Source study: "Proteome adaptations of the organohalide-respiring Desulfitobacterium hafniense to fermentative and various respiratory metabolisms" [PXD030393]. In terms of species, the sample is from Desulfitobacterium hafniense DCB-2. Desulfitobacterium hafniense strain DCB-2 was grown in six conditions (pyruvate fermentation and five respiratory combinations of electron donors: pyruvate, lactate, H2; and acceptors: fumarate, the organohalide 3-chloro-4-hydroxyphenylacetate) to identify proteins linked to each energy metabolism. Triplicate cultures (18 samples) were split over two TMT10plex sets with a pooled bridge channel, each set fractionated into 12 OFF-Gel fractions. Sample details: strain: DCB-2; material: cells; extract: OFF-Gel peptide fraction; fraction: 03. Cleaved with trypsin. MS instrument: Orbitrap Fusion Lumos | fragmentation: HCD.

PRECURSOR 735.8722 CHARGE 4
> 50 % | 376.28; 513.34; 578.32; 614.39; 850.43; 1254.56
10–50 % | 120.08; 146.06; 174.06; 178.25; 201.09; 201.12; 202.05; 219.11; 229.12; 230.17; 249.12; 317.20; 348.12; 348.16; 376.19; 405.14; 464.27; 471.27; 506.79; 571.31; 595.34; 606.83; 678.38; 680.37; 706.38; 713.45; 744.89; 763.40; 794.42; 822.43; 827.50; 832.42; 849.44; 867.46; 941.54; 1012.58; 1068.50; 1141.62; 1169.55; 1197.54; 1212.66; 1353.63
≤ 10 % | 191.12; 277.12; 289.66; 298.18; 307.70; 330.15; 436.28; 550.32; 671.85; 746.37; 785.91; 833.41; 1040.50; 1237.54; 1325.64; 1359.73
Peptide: (tmt)-SFNQGSW(diox)EGVVEFAEANNVTHK(tmt) (0.90)
Mods: a TMT 6/10/11-plex tag on the N-terminus, dioxidation on W7 and a TMT 6/10/11-plex tag on K22; Formula: C124[13C]8H196N32[15N]2O42; Calculated monoisotopic mass: 2939.4455 Da; Mass error: +4.8 ppm; Backbone bonds with an ion: 21 of 21; Species: Desulfitobacterium hafniense; Measured neutral mass: 2939.460 Da; Stretches of unproven order: none
Annotated peaks:
imm F	120.08
internal FA-28	191.12
internal AE	201.09
internal VT	201.12
internal FA	219.11
internal VE	229.12
cleaved tag	230.17
internal EF-28	249.12
internal EF	277.12
y3^2+	307.70
b1	317.20
internal EFA-18	330.15
internal W(diox)E	348.12
internal EFA	348.16
internal VEF	376.19
y1	376.28
internal W(diox)EG	405.14
a2	436.28
b2	464.27
y6^2+	471.27
y7^2+	506.79
y2	513.34
a3	550.32
y8^2+	571.31
b3	578.32
y9^2+	606.83
y3	614.39
y10-17^2+	671.85
a4	678.38
y10^2+	680.37
b4	706.38
y4	713.45
y11^2+	744.89
b5-17	746.37
b5	763.40
y12-17^2+	785.91
y12^2+	794.42
a6	822.43
y5	827.50
b6-18	832.42
b6-17	833.41
b6	850.43
y6	941.54
y7	1012.58
a7	1040.50
b7	1068.50
y8	1141.62
a8	1169.55
b8	1197.54
y9	1212.66
b9-17	1237.54
b9	1254.56
a10	1325.64
b10	1353.63
y10	1359.73